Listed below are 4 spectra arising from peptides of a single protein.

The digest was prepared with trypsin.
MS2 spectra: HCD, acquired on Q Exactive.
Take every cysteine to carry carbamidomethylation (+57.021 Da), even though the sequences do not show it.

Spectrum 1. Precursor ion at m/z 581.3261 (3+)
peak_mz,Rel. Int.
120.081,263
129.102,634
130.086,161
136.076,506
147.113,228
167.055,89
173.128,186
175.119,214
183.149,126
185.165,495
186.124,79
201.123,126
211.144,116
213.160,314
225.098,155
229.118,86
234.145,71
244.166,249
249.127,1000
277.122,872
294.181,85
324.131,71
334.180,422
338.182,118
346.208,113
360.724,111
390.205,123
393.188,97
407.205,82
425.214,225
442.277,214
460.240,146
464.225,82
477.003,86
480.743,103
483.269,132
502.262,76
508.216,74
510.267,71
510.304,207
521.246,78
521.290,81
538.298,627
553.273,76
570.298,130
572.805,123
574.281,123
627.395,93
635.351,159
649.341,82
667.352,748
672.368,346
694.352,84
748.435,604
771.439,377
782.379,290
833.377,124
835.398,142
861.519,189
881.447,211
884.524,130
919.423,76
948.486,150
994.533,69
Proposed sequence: SLSHLPIIVDPSHAAGK
Posterior probability: 99%
Annotated peaks: 147.11 [y1], 346.21 [y4], 483.27 [y5], 570.30 [y6], 667.35 [y7], 334.18 [y7 2+], 782.38 [y8], 881.45 [y9], 994.53 [y10], 201.12 [b2], 425.21 [b4], 538.30 [b5], 635.35 [b6], 748.44 [b7], 861.52 [b8], 129.10 [y1-H2O], 130.09 [y1-NH3], 186.12 [y2-H2O], 553.27 [y6-NH3], 649.34 [y7-H2O], 407.21 [b4-H2O], 173.13 [a2], 510.30 [a5], 338.18 [LSH internal], 393.19 [PSHA internal], 464.23 [PSHAA internal], 521.25 [PSHAAG internal]

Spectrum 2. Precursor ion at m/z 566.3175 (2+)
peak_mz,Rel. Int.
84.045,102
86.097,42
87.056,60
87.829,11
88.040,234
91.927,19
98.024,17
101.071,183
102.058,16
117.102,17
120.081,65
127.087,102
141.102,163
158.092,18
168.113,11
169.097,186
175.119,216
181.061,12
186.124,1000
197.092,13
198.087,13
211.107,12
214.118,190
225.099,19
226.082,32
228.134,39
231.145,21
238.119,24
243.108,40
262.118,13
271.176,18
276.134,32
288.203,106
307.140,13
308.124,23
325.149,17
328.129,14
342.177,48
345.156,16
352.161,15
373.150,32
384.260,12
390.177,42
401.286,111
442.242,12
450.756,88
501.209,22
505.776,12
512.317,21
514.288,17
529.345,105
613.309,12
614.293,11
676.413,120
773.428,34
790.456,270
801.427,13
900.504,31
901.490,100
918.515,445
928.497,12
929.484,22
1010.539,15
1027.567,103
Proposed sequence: NVQNFQLLR
Posterior probability: 99%
Annotated peaks: 175.12 [y1], 288.20 [y2], 401.29 [y3], 529.35 [y4], 676.41 [y5], 790.46 [y6], 918.52 [y7], 214.12 [b2], 342.18 [b3], 158.09 [y1-NH3], 271.18 [y2-NH3], 384.26 [y3-NH3], 512.32 [y4-NH3], 773.43 [y6-NH3], 901.49 [y7-NH3], 197.09 [b2-NH3], 325.15 [b3-NH3], 87.06 [a1], 186.12 [a2], 228.13 [VQ internal], 243.11 [QN internal], 262.12 [NF internal], 276.13 [FQ internal], 390.18 [QNF internal], 84.05 [imm Q-NH3], 86.10 [imm L/I], 101.07 [imm Q], 120.08 [imm F]

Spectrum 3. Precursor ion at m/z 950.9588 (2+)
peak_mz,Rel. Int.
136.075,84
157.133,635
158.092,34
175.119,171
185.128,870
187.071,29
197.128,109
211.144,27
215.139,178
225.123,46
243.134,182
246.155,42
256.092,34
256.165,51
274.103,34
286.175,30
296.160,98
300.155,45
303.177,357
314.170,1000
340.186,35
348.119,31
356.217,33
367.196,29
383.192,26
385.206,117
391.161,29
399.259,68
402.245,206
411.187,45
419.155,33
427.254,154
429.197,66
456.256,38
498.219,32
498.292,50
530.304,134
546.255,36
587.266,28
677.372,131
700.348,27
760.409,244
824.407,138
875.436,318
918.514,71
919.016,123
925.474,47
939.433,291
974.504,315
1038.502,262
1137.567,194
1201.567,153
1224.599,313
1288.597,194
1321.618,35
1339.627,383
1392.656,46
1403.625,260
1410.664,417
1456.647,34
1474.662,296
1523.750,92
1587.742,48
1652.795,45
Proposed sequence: AIEIADSYVDM[Oxidation]FQVGAR
Posterior probability: 99%
Annotated peaks: 175.12 [y1], 246.16 [y2], 303.18 [y3], 402.25 [y4], 530.30 [y5], 677.37 [y6], 824.41 [y7], 939.43 [y8], 1038.50 [y9], 1201.57 [y10], 1288.60 [y11], 1403.63 [y12], 1474.66 [y13], 1587.74 [y14], 185.13 [b2], 314.17 [b3], 427.25 [b4], 498.29 [b5], 700.35 [b7], 158.09 [y1-NH3], 760.41 [y7-CH4SO], 875.44 [y8-CH4SO], 974.50 [y9-CH4SO], 1137.57 [y10-CH4SO], 1224.60 [y11-CH4SO], 1339.63 [y12-CH4SO], 1410.66 [y13-CH4SO], 1456.65 [y13-H2O], 1523.75 [y14-CH4SO], 1652.80 [y15-CH4SO], 296.16 [b3-H2O], 157.13 [a2], 286.18 [a3], 399.26 [a4], 187.07 [AD internal], 215.14 [IE-CO internal], 225.12 [IE-H2O internal], 243.13 [IE internal], 256.09 [ADS-H2O internal], 274.10 [ADS internal], 300.16 [IAD internal], 356.22 [IEI internal], 429.20 [EIAD internal], 136.08 [imm Y]

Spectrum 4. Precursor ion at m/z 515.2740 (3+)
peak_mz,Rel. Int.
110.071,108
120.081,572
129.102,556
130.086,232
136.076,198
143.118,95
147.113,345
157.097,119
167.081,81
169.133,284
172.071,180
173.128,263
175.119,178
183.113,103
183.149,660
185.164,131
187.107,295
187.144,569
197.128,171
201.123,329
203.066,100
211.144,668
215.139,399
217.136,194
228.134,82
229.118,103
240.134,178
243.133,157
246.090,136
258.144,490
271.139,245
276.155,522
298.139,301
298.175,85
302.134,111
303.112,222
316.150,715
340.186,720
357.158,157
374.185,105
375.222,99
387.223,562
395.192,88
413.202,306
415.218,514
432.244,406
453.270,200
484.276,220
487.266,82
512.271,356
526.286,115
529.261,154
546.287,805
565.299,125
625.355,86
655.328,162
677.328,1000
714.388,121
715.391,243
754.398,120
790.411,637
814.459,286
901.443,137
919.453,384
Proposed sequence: LSDVPLELMNGVEK
Posterior probability: 99%
Annotated peaks: 147.11 [y1], 276.16 [y2], 375.22 [y3], 432.24 [y4], 546.29 [y5], 677.33 [y6], 790.41 [y7], 919.45 [y8], 565.30 [y10 2+], 201.12 [b2], 316.15 [b3], 415.22 [b4], 512.27 [b5], 625.36 [b6], 754.40 [b7], 129.10 [y1-H2O], 130.09 [y1-NH3], 258.14 [y2-H2O], 529.26 [y5-NH3], 901.44 [y8-H2O], 183.11 [b2-H2O], 298.14 [b3-H2O], 173.13 [a2], 387.22 [a4], 484.28 [a5], 157.10 [GV internal], 169.13 [VP-CO internal], 172.07 [NG internal], 183.15 [PL-CO internal], 197.13 [VP internal], 203.07 [SD internal], 211.14 [PL internal], 215.14 [LE-CO internal], 229.12 [VE internal], 243.13 [LE internal], 246.09 [MN internal], 271.14 [NGV internal], 302.13 [SDV internal], 303.11 [MNG internal], 340.19 [PLE internal], 453.27 [PLEL internal]

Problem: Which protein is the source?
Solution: Phospho-2-dehydro-3-deoxyheptonate aldolase (Cthe_1795, A3DGD7, Acetivibrio thermocellus).

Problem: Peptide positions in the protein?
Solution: LSDVPLELMNGVEK (48-61), AIEIADSYVDMFQVGAR (170-186), NVQNFQLLR (187-195), SLSHLPIIVDPSHAAGK (260-276).

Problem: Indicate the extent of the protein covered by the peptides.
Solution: Out of 341 residues, 57; that is 17%.